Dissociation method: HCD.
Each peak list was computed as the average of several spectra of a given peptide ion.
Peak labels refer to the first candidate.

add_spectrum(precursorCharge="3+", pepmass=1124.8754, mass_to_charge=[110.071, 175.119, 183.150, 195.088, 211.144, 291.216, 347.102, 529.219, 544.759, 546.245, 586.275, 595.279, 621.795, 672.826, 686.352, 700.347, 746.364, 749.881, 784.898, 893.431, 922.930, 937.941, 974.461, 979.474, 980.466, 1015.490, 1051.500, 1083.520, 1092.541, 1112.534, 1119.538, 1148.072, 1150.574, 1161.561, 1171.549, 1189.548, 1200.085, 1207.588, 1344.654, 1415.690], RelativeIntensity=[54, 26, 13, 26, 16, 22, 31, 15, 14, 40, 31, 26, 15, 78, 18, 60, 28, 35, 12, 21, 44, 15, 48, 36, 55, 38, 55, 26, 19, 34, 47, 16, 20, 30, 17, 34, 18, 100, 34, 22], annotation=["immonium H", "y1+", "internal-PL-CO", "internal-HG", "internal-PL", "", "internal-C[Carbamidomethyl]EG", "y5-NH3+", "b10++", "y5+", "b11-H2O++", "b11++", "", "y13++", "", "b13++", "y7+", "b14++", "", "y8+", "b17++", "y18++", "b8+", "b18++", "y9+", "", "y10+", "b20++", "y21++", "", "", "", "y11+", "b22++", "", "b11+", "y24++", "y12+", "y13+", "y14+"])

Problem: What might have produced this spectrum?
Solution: [iTRAQ4plex]-RGGIC[Carbamidomethyl]NGDGGTPLVC[Carbamidomethyl]EGLAHGVASFSLGPC[Carbamidomethyl]GR
ID confidence: 0.99